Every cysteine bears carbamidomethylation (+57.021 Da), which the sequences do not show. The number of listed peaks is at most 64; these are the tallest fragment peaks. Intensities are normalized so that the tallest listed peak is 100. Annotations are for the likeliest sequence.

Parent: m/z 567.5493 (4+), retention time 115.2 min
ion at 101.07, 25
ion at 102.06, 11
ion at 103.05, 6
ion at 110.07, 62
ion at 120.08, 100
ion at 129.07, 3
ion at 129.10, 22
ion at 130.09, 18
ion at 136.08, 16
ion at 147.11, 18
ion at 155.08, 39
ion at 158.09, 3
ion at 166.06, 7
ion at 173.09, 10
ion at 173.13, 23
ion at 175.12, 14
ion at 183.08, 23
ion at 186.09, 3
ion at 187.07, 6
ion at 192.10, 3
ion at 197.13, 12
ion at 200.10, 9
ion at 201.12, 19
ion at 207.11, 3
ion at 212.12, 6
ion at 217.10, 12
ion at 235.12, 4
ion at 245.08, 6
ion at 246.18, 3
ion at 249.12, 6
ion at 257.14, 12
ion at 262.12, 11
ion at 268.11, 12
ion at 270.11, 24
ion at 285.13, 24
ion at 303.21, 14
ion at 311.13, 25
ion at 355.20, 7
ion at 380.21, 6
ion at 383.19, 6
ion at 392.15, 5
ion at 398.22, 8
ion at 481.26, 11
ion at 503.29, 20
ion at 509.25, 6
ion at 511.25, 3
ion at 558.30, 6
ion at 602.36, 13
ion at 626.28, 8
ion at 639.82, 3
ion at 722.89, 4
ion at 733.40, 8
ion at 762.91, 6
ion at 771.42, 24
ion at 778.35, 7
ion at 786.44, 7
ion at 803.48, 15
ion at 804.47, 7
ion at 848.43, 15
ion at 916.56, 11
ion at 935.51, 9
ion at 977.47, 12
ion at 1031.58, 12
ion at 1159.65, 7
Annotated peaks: y1 (147.11), y2 (246.18), y7 (803.48), y8 (916.56), y9 (1031.58), y10 (1159.65), y13++ (722.89), y14++ (771.42), y1-H2O (129.10), y1-NH3 (130.09), y7-NH3 (786.44), y14-NH3++ (762.91), b2-H2O (183.08), b3-H2O (311.13), a1 (102.06), a2 (173.09), internal PG (155.08), internal LS-CO (173.13), internal AQ (200.10), internal LS (201.12), internal HP (235.12), internal FH-CO (257.14), internal PGD (270.11), internal FH (285.13), internal PGDL (383.19), internal LFH (398.22), internal PGDLQ (511.25), internal PGDLQD (626.28), imm. Q (101.07), imm. H (110.07), imm. F (120.08)
Potential peptides: {"EAQLFHPGDLQDLSNRVTVK": "probable, 90%"}
PTMs: none
Chemical formula: C99H159N29O32
Calculated monoisotopic mass: 2266.1706 Da
Explained intensity: 68%
Backbone bonds with an ion: 8 of 19
Protein match: LIM domain only protein 7 (LMO7, Q8WWI1)
Protein positions: 139-158
Species: Homo sapiens
Observed mass: 2266.168 Da
Order taken from the database: E1-H6, G8-L10, S14-T18

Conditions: The sample originates from Homo sapiens. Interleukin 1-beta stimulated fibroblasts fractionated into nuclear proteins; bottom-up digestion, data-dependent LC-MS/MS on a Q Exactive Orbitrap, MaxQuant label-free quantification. Sample conditions: material: fibroblast cells; treatment: interleukin 1-beta; extract: nuclear protein fraction; method: data-dependent LC-MS/MS, Q Exactive, label-free. The sample was digested using trypsin. Fragmentation: HCD.